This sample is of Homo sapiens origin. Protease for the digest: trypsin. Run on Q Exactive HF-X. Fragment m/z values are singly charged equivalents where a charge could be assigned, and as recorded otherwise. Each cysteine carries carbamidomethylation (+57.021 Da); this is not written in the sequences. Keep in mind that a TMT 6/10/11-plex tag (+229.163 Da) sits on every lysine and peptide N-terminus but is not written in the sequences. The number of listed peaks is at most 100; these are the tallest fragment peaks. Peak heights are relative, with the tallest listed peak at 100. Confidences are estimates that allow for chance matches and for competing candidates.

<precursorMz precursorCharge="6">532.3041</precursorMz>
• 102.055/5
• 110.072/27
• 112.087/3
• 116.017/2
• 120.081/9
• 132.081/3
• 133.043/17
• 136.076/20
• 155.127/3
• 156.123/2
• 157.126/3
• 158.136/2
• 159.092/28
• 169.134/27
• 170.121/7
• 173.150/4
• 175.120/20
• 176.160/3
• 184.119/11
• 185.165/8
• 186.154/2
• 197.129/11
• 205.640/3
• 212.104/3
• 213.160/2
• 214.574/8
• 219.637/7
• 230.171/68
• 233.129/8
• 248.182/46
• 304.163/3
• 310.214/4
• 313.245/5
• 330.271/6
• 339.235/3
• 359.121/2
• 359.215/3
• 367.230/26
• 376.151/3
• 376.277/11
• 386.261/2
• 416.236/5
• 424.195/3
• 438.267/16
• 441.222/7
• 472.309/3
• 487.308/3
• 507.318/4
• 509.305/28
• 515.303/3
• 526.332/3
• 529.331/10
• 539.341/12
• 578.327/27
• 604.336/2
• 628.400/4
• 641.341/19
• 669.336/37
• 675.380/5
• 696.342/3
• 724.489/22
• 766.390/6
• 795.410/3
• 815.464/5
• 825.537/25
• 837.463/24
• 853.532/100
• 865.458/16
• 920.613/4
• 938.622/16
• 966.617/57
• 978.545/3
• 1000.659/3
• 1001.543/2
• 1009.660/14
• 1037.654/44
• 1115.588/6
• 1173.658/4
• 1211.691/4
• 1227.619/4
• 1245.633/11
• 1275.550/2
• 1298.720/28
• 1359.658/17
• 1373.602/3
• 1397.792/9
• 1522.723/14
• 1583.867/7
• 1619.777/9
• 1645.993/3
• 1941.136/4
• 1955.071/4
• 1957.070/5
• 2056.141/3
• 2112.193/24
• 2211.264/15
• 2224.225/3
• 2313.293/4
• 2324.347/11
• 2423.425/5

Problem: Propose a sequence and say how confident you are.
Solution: HAACPVLVGNKWVSNKWLHER - 0.99

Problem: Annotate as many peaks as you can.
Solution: 102.055: immonium E; 110.072: immonium H; 112.087: immonium R-NH3; 133.043: immonium C(cam); 159.092: immonium W; 175.120: y1; 184.119: b1(2+); 219.637: b2(2+); 230.171: tag ion; 304.163: y2; 310.214: int PVL; 339.235: a1; 367.230: b1; 424.195: y3-NH3; 438.267: b2; 441.222: y3; 509.305: b3; 529.331: int GNK; 628.400: int VGNK; 641.341: a4; 669.336: b4; 766.390: b5; 837.463: a6; 865.458: b6; 978.545: b7; 1211.691: y7; 1298.720: y8; 1397.792: y9; 1583.867: y10; 1941.136: y11; 2112.193: y13; 2211.264: y14; 2324.347: y15; 2423.425: y16

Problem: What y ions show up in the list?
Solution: y1, y2, y3, y7, y8, y9, y10, y11, y13, y14, y15 and y16.

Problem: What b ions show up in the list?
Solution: b1, b2, b3, b4, b5, b6 and b7.